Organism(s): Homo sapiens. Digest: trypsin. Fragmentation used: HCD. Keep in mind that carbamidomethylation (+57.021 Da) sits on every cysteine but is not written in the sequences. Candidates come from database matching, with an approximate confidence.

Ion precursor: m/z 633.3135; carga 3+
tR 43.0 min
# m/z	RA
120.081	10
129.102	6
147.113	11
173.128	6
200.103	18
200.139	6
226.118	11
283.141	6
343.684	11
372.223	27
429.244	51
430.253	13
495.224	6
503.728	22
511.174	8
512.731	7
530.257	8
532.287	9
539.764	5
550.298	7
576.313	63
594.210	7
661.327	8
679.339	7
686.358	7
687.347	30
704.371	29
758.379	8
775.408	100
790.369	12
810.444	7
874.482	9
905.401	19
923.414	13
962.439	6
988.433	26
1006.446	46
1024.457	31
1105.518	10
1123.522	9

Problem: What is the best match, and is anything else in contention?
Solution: EGLIHEQ(+0.98)DTVAQFGPQK
Estimated confidence: near certain, 99%

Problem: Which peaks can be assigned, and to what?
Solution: 775.408 y7, 576.313 y5, 429.244 y4, 1006.446 b9-H2O, 1024.457 b9, 687.347 y6-NH3, 704.371 y6, 372.223 y3, 503.728 b9-H2O++, 905.401 b8-H2O, 200.103 int. AQ, 923.414 b8, 790.369 b7-H2O, 147.113 y1, 226.118 int. PQ, 1105.518 b10-H2O, 120.081 Imm-F, 532.287 b5-H2O, 1123.522 b10, 874.482 y8, 758.379 y7-NH3, 661.327 b6-H2O, 511.174 int. HEQ(+0.98)D, 679.339 b6, 550.298 b5, 512.731 b9++, 129.102 y1-H2O, 283.141 int. GPQ

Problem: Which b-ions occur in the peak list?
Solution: b5, b6, b8, b9 and b10.

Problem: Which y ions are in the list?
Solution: y1, y3, y4, y5, y6, y7 and y8.

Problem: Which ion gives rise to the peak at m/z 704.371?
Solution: Ion: y6. m/z: 704.371. Corresponds to the last 6 residues (QFGPQK), charge 1+.

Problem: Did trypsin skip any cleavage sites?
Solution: Count: 0.